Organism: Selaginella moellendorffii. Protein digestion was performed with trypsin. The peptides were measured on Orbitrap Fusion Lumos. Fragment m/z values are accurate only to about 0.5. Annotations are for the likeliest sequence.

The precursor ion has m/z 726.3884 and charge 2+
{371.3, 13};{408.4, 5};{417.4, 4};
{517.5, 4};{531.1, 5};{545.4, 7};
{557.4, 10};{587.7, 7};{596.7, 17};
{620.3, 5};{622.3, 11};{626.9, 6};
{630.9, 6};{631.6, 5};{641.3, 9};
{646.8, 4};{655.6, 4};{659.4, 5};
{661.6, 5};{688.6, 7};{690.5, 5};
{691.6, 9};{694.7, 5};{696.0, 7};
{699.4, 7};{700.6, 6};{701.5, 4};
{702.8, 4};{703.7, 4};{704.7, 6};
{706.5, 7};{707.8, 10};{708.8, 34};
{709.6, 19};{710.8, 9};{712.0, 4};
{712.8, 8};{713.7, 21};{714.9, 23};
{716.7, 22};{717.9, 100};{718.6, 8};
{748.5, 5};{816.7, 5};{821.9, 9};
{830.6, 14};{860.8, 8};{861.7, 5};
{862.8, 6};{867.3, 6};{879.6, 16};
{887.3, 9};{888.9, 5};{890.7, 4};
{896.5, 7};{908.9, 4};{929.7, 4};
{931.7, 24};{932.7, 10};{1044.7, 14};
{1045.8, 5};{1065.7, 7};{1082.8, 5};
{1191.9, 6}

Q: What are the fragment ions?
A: 408.4 b(3) | 417.4 y(3) | 545.4 y(5) | 596.7 y(11)^2 | 622.3 b(5) | 659.4 y(6) | 716.7 y(7) | 717.9 parent-18^2 | 830.6 y(8) | 879.6 a(8) | 890.7 b(8)-17 | 931.7 y(9) | 932.7 y(9)+i | 1044.7 y(10) | 1045.8 y(10)+i

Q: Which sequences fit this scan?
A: LFFLTNGNGAELR [0.99]

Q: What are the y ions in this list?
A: y3, y5, y6, y7, y8, y9, y10 and y11.

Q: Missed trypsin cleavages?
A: Missed cleavages: none.

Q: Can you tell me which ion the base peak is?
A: m/z 717.9 = parent-18^2; the whole peptide after loss of water.

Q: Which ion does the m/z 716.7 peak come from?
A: You are looking at y(7) at m/z 716.7, which corresponds to the last 7 residues (GNGAELR), charge 1+.